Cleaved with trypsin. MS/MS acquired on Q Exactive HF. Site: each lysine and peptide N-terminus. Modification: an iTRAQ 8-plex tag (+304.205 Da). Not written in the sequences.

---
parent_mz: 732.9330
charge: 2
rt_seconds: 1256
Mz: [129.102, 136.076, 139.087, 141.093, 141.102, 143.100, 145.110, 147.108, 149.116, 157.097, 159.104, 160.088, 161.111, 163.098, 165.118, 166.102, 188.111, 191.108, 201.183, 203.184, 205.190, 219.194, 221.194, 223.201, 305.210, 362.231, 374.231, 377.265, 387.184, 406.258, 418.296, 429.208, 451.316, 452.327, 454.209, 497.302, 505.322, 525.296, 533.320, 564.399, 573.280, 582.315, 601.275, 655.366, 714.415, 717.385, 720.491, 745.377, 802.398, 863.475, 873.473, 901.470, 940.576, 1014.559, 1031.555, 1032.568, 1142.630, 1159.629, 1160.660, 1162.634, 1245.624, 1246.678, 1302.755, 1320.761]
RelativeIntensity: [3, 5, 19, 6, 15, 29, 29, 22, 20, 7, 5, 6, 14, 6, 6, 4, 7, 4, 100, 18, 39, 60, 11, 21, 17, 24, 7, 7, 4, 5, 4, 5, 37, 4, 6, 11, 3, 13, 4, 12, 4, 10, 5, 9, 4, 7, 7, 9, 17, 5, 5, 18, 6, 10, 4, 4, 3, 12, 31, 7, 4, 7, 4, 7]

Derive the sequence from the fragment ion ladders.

Precursor (2+) at m/z 732.9330: neutral mass 1463.851 Da.

The y-ion series, read from the C-terminus, with a start of 19.018 (water plus a proton):
y1 451.316: +432.298 = K(+304.21)
y2 564.399: +113.083 = L/I
y ion 720.491: +156.092 = a gap that may be R, or G + V (this step gives no order)
y ion 940.576: +220.085 = a gap that may be G + Y (this step gives no order)
From the end of the y ladder to the whole peptide (MH+): 524.28 = a gap that may be G + Y, after taking off the terminal +304.21 (this step gives no order)

Starting from a proton (1.007), the b series reads from the N-terminus:
b1 362.231: +361.224 = G with the terminal +304.21
b2 525.296: +163.065 = Y
b3 582.315: +57.019 = G
b4 745.377: +163.062 = Y
b5 802.398: +57.021 = G
b6 901.470: +99.072 = V
b7 1014.559: +113.089 = L/I
Between the last b ion and the whole peptide (MH+ - H2O): 432.29 = K(+304.21)

Match = GYGYGVLK, mass (calc.) = 1463.860 Da. Caveat: nothing in these steps tells L from I.

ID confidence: very high, 99%
Explained peaks: [(136.076, "imm Y"), (305.210, "whole tag"), (362.231, "b1"), (451.316, "y1"), (497.302, "a2"), (525.296, "b2"), (564.399, "y2"), (582.315, "b3"), (717.385, "a4"), (720.491, "y4"), (745.377, "b4"), (802.398, "b5"), (873.473, "a6"), (901.470, "b6"), (940.576, "y6"), (1014.559, "b7")]